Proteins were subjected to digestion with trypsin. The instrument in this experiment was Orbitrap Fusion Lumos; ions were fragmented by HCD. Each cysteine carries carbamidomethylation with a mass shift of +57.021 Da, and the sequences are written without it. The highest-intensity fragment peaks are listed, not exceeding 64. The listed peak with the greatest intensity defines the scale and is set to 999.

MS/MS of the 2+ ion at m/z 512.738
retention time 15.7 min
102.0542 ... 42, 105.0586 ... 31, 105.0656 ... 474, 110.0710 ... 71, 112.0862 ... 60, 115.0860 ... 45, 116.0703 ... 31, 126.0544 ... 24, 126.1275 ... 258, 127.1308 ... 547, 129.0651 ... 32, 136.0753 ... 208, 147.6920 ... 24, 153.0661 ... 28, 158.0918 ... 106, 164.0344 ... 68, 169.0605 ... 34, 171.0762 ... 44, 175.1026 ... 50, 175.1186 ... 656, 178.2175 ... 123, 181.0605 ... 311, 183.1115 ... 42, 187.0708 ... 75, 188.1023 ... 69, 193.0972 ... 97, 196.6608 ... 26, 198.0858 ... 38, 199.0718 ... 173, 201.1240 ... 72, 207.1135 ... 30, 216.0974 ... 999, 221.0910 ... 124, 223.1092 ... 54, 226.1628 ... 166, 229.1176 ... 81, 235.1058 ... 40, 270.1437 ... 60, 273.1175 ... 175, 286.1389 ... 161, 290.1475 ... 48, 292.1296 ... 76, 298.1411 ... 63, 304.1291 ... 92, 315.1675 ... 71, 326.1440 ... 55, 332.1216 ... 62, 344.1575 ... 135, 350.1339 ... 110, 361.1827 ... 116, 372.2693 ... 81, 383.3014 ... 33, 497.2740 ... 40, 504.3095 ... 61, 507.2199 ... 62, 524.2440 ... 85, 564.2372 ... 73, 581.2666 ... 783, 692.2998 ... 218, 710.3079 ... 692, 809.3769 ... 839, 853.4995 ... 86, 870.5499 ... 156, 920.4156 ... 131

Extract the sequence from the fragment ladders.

The neutral mass calculated from the precursor m/z 512.738 and charge 2+ is 1023.461 Da.

The y ladder begins at 19.018 (water plus a proton) and is read from the C-terminus:
y1 175.1186: +156.1008 = R
y2 290.1475: +115.0289 = D
y3 361.1827: +71.0352 = A
y4 524.2440: +163.0613 = Y
y5 581.2666: +57.0226 = G
y6 710.3079: +129.0413 = E
y7 809.3769: +99.0690 = V
Whole peptide (MH+) minus the last y ion: 215.09 = maybe N + T, or Q + S; order not shown

b series read N-terminus first; origin at a proton (1.007):
b2 216.0974: +215.0901 = maybe N + T, or Q + S; order not shown
b3 315.1675: +99.0701 = V

Sequence with mass gaps: [gap 215.0901]VEGYADR.

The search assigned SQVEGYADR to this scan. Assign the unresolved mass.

215.0901: SQ, 215.091 by calculation
Peptide mass: 1023.462 Da (calculated).

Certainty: 0.99
Interpreted peaks:
175.12,y1
290.15,y2
361.18,y3
524.24,y4
581.27,y5
710.31,y6
809.38,y7
216.10,b2
315.17,b3
158.09,y1-NH3
273.12,y2-NH3
344.16,y3-NH3
507.22,y4-NH3
564.24,y5-NH3
692.30,y6-H2O
920.42,y8-NH3
198.09,b2-H2O
199.07,b2-NH3
298.14,b3-NH3
188.10,a2
169.06,int. EG-H2O
187.07,int. EG
193.10,int. GY-CO
201.12,int. VE-CO
207.11,int. YA-CO
221.09,int. GY
229.12,int. VE
235.11,int. YA
286.14,int. VEG
292.13,int. GYA
332.12,int. EGY-H2O
350.13,int. EGY
102.05,immonium E
112.09,immonium R-NH3
136.08,immonium Y